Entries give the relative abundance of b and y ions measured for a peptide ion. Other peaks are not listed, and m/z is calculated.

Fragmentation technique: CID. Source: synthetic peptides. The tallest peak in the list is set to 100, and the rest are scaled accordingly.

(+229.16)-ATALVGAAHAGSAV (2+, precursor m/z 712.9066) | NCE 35
301.207 5 b1
402.255 3 b2
404.214 5 y5
473.292 7 b3
511.303 90 b9^2
512.283 15 y12^2
541.273 26 y6
546.822 100 b10^2
562.807 5 y13^2
575.333 75 b11^2
586.376 23 b4
612.310 15 y7
618.849 74 b12^2
654.367 79 b13^2
683.347 16 y8
685.445 61 b5
740.369 11 y9
742.466 13 b6
813.503 26 b7
839.437 13 y10
884.540 74 b8
952.521 3 y11
1021.599 15 b9
1023.558 5 y12
1124.606 5 y13

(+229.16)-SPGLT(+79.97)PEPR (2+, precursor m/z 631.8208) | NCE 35
272.172 44 y2
317.202 8 b1
396.686 1 y6^2
414.255 2 b2
471.276 2 b3
473.723 2 y8^2
498.267 100 y4
584.361 17 b4
679.281 1 y5
765.375 4 b5
849.387 3 y7
946.439 6 y8
991.470 28 b7
1088.523 2 b8

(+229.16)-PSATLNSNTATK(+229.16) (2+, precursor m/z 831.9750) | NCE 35
327.223 2 b1
376.276 60 y1
414.255 45 b2
477.323 71 y2
485.292 56 b3
548.361 36 y3
586.340 71 b4
589.833 4 y9^2
649.408 40 y4
668.867 4 y11^2
699.424 65 b5
763.451 51 y5
813.467 71 b6
850.483 53 y6
900.499 27 b7
964.526 100 y7
1014.542 33 b8
1077.610 71 y8
1115.589 25 b9
1178.658 71 y9
1186.627 40 b10
1249.695 27 y10
1287.674 36 b11
1336.727 16 y11

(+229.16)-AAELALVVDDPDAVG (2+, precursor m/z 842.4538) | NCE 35
458.225 9 y5
573.251 9 y6
614.371 9 b4
685.408 9 b5
688.278 17 y7
787.347 78 y8
798.492 48 b6
886.415 13 y9
897.561 100 b7
996.629 39 b8
999.499 4 y10
1111.656 17 b9
1226.683 22 b10

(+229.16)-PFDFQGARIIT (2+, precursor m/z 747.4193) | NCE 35
474.291 6 b2
502.335 1 y4
573.372 1 y5
574.806 30 b8^2
589.318 100 b3
630.393 11 y6
631.348 25 b9^2
687.890 60 b10^2
736.387 4 b4
758.452 5 y7
864.445 9 b5
905.520 92 y8
921.467 4 b6
992.504 5 b7
1020.547 7 y9
1167.616 3 y10

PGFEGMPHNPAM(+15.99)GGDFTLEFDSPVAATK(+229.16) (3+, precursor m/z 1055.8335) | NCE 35
376.276 13 y1
408.263 3 y6^2
431.193 4 b4
451.779 2 y7^2
477.323 18 y2
488.214 2 b5
532.735 1 b10^2
548.361 24 y3
568.253 2 b11^2
582.827 1 y9^2
619.254 34 b6
641.771 3 b12^2
647.348 3 y10^2
670.282 2 b13^2
698.792 4 b14^2
703.890 3 y11^2
716.307 2 b7
718.466 10 y5
754.414 3 y12^2
756.306 14 b15^2
815.519 100 y6
827.948 4 y13^2
829.840 5 b16^2
853.366 12 b8
880.364 10 b17^2
885.462 5 y14^2
902.551 66 y7
913.972 4 y15^2
936.906 11 b18^2
942.483 4 y16^2
967.409 31 b9
1001.427 35 b19^2
1016.001 9 y17^2
1017.578 43 y8
1064.462 3 b10
1074.961 5 b20^2
1100.046 23 y19^2
1132.475 59 b21^2
1135.499 11 b11
1157.067 2 y20^2
1164.646 40 y9
1175.991 35 b22^2
1224.517 7 b23^2
1225.597 4 y21^2
1274.051 34 b24^2
1282.534 8 b12
1293.689 23 y10
1309.570 11 b25^2
1339.556 6 b13
1345.089 4 b26^2
1368.154 8 y24^2
1395.612 8 b27^2
1396.577 6 b14
1406.773 10 y11
1432.675 2 y25^2
1506.209 6 y26^2
1507.821 6 y12
1511.604 6 b15
1654.889 5 y13
1658.673 3 b16
1759.720 1 b17
1769.916 1 y14
1872.804 1 b18
1883.959 1 y16

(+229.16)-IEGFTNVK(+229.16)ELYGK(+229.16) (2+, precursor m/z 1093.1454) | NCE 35
343.254 12 b1
376.276 18 y1
433.297 30 y2
472.297 36 b2
529.318 27 b3
596.361 24 y3
598.376 8 y6^2
647.910 21 y7^2
674.405 12 b8^2
676.387 25 b4
704.932 9 y8^2
709.445 62 y4
738.927 30 b9^2
755.456 19 y9^2
777.434 17 b5
795.469 40 b10^2
828.990 7 y10^2
838.487 38 y5
857.501 100 y11^2
877.000 65 b11^2
891.477 49 b6
905.511 23 b12^2
922.022 43 y12^2
990.546 46 b7
1195.745 71 y6
1294.813 24 y7
1347.804 35 b8
1408.856 33 y8
1476.846 49 b9
1509.904 32 y9
1589.930 29 b10
1656.973 11 y10
1713.994 40 y11
1752.994 38 b11
1810.015 11 b12
1843.037 24 y12

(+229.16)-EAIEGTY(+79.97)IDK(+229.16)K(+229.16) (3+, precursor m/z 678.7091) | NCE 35
359.213 12 b1
367.270 100 y2^2
376.276 10 y1
424.784 5 y3^2
430.250 16 b2
481.326 6 y4^2
543.334 18 b3
602.841 3 y5^2
653.365 13 y6^2
672.377 22 b4
681.875 3 y7^2
729.398 4 b5
733.534 6 y2
746.397 3 y8^2
802.939 8 y9^2
829.926 11 b10^2
830.446 13 b6
838.457 19 y10^2
848.561 4 y3
961.645 2 y4
1073.475 2 b7
1186.559 3 b8
1204.674 3 y5
1301.586 22 b9

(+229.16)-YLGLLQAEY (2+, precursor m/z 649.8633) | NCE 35
311.124 19 y2
382.161 12 y3
393.234 6 b1
506.318 6 b2
510.219 31 y4
623.304 19 y5
676.423 50 b4
789.507 94 b5
917.566 100 b6
988.603 56 b7
1117.646 19 b8

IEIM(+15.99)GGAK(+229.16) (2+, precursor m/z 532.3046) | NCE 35
243.134 17 b2
354.699 17 y5^2
356.218 9 b3
376.276 48 y1
411.241 100 y6^2
447.313 22 y2
475.763 13 y7^2
503.253 65 b4
504.334 65 y3
560.275 9 b5
561.356 61 y4
617.296 9 b6
688.333 17 b7
708.391 35 y5
821.475 9 y6

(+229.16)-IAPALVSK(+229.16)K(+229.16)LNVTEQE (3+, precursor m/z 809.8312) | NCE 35
343.254 30 b1
414.291 35 b2
582.381 10 b4
619.915 10 b8^2
695.465 15 b5
719.321 8 y6
773.964 8 y9^2
794.534 35 b6
798.544 23 b9^2
817.480 5 y10^2
832.405 3 y7
855.086 25 b10^2
867.014 12 y11^2
881.566 5 b7
912.108 50 b11^2
923.556 8 y12^2
959.075 5 y13^2
961.642 38 b12^2
1007.601 100 y14^2
1012.166 18 b13^2
1043.120 100 y15^2
1076.687 33 b14^2
1189.663 10 y8
1633.953 3 y10

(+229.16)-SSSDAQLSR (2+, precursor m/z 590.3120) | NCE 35
175.119 10 y1
345.182 20 y6^2
432.215 20 y8^2
491.266 20 b3
503.294 20 y4
574.331 100 y5
606.293 70 b4
805.389 20 b6
863.422 20 y8
1005.505 20 b8

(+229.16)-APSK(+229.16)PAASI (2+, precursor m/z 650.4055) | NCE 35
301.207 46 b1
408.263 9 y6^2
421.779 32 b4^2
458.261 9 y5
470.305 2 b5^2
485.292 3 b3
500.305 7 y8^2
505.824 37 b6^2
541.342 74 b7^2
584.858 60 b8^2
815.519 6 y6
842.550 14 b4
902.551 3 y7
999.604 100 y8

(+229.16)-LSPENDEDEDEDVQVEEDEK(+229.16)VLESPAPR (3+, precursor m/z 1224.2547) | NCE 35
430.286 11 b2
440.262 6 y4
527.339 37 b3
613.377 13 y9^2
656.382 14 b4
677.898 53 y10^2
735.412 13 y11^2
769.420 17 y7
770.425 10 b5
799.933 10 y12^2
864.454 8 y13^2
868.489 7 y8
885.452 32 b6
913.989 6 y14^2
978.018 7 y15^2
1014.494 12 b7
1027.552 100 y16^2
1085.065 16 y17^2
1129.521 38 b8
1149.587 43 y18^2
1207.100 21 y19^2
1225.747 3 y9
1258.564 12 b9
1271.622 33 y20^2
1329.135 8 y21^2
1354.789 14 y10
1373.591 35 b10
1393.656 44 y22^2
1402.138 18 b20^2
1451.170 26 y23^2
1469.816 10 y11
1502.633 10 b11
1508.191 38 y24^2
1572.713 97 y25^2
1598.859 9 y12
1616.251 9 b24^2
1617.660 46 b12
1621.239 64 y26^2
1664.755 49 y27^2
1700.296 9 b26^2
1716.729 11 b13
1727.901 14 y13
1748.823 23 b27^2
1826.970 9 y14
1844.787 7 b14
1943.856 3 b15
1955.028 2 y15